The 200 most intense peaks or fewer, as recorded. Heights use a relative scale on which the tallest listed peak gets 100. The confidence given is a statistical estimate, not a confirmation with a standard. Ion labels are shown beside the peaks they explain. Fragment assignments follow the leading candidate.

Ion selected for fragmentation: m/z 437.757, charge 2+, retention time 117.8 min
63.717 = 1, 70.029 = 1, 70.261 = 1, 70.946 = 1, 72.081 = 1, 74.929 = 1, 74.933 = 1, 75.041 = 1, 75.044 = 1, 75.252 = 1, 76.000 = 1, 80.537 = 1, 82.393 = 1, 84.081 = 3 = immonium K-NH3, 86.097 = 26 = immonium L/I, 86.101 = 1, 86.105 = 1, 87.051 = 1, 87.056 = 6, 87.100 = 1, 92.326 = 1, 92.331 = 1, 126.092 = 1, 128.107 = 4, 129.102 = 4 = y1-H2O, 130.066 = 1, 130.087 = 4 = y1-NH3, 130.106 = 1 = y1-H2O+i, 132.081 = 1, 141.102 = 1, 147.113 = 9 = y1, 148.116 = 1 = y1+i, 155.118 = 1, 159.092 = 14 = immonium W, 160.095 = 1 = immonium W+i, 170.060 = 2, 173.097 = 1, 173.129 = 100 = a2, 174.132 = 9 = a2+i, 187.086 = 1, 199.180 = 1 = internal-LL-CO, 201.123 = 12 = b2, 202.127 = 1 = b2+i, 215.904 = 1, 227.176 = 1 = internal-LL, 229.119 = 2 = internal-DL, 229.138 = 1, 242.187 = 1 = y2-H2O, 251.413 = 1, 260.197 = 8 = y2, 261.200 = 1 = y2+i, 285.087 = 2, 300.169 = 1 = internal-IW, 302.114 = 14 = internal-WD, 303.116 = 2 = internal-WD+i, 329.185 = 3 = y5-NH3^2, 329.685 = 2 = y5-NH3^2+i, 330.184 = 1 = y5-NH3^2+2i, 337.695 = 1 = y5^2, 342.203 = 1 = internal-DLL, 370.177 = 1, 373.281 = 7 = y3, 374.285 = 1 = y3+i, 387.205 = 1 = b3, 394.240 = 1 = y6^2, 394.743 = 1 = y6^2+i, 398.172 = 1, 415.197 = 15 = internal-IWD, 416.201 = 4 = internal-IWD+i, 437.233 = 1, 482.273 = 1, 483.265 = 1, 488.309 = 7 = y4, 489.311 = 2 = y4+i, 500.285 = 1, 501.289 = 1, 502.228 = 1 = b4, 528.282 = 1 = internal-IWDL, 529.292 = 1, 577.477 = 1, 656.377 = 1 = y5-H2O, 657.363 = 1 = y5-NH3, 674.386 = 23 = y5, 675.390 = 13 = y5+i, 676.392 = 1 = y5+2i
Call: SIWDLLK - firm
Elemental formula: C42H67N9O11
Monoisotopic mass: 873.4960 Da
Bond coverage: 6 of 6
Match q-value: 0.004
Peptide ends: one end was not made by the enzyme
Order not fixed by the main ion series: none

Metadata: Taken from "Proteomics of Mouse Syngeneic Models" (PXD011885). The sample was sourced from Mus musculus. The proteins were cleaved with trypsin. Fragmentation was carried out by HCD, with Q Exactive as the instrument.